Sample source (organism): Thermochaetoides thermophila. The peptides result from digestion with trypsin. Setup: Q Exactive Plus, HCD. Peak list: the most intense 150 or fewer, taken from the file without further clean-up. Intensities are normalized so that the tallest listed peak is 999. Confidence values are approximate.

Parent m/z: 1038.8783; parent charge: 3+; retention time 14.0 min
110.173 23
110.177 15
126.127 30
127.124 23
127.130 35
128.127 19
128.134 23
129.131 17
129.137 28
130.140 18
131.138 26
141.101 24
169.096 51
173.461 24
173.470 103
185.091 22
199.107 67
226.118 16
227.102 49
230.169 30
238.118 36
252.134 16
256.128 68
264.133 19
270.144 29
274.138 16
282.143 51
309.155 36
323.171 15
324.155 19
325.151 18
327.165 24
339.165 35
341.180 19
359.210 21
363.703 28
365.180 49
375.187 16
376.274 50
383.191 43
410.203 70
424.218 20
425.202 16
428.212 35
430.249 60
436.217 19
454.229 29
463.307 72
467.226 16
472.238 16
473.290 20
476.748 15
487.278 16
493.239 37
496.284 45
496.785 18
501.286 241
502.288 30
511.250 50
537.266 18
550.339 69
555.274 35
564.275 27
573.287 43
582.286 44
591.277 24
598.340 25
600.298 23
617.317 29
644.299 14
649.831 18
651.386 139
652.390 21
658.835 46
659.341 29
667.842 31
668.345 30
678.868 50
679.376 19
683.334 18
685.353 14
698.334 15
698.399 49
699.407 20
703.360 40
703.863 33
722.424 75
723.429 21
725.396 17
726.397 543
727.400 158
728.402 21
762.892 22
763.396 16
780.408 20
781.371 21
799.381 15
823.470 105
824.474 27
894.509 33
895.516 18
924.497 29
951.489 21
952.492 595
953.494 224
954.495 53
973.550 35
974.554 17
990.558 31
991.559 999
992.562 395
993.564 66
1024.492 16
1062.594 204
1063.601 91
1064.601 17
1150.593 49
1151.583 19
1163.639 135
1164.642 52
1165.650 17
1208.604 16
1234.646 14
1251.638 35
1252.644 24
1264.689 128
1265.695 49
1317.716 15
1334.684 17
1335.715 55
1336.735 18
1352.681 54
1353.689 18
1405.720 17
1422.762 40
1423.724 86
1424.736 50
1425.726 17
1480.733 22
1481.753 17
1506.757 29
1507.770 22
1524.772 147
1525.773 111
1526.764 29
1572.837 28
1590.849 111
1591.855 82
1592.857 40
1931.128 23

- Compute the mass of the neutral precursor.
  3113.613 Da, the result of (m/z minus 1.00728) times 3.

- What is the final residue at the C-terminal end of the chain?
  Residue: lysine (K).

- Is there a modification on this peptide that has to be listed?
  Yes. To be listed: a TMT 6/10/11-plex tag on the N-terminus and a TMT 6/10/11-plex tag on K28.

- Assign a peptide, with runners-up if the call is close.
  [TMT6plex]-EAAPQPEPTTTATPASATTAPATATSSK[TMT6plex] (prob. 99%)

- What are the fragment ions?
  126.127: reporter, 127.124: reporter, 127.130: reporter, 128.127: reporter, 128.134: reporter, 129.131: reporter, 129.137: reporter, 130.140: reporter, 131.138: reporter, 141.101: int AP-CO, 169.096: int AP, 199.107: int PT, 226.118: int PQ, 227.102: int PE, 230.169: tag ion, 238.118: int PAS-H2O, 252.134: int ATP-H2O, 256.128: int PAS, 270.144: int ATP, 274.138: int TTA, 323.171: int PQP, 324.155: int PEP, 327.165: int PASA, 341.180: int ATPA, 359.210: b_1, 375.187: int TTTA, 376.274: y_1, 425.202: int PEPT, 428.212: int PASAT, 430.249: b_2, 463.307: y_2, 472.238: int PTTTA, 473.290: a_3, 487.278: y_8-H2O++, 496.284: y_8++, 496.785: y_8++ M+1, 501.286: b_3, 502.288: b_3 M+1, 550.339: y_3, 573.287: int PTTTAT, 598.340: b_4, 651.386: y_4, 652.390: y_4 M+1, 698.399: a_5, 699.407: a_5 M+1, 722.424: y_5, 723.429: y_5 M+1, 726.397: b_5, 727.400: b_5 M+1, 728.402: b_5 M+2, 823.470: y_6, 824.474: y_6 M+1, 894.509: y_7, 895.516: y_7 M+1, 924.497: a_7, 952.492: b_7, 953.494: b_7 M+1, 954.495: b_7 M+2, 973.550: y_8-H2O, 974.554: y_8-H2O M+1, 991.559: y_8, 992.562: y_8 M+1, 993.564: y_8 M+2, 1062.594: y_9, 1063.601: y_9 M+1, 1064.601: y_9 M+2, 1150.593: b_9, 1163.639: y_10, 1164.642: y_10 M+1, 1165.650: y_10 M+2, 1251.638: b_10, 1252.644: b_10 M+1, 1264.689: y_11, 1265.695: y_11 M+1, 1317.716: y_12-H2O, 1334.684: b_11-H2O, 1352.681: b_11, 1353.689: b_11 M+1, 1405.720: b_12-H2O, 1422.762: y_13, 1423.724: b_12, 1424.736: b_12 M+1, 1506.757: b_13-H2O, 1507.770: b_13-H2O M+1, 1524.772: b_13, 1525.773: b_13 M+1, 1526.764: b_13 M+2, 1572.837: y_15-H2O, 1590.849: y_15, 1591.855: y_15 M+1, 1592.857: y_15 M+2

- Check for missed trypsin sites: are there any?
  None were missed.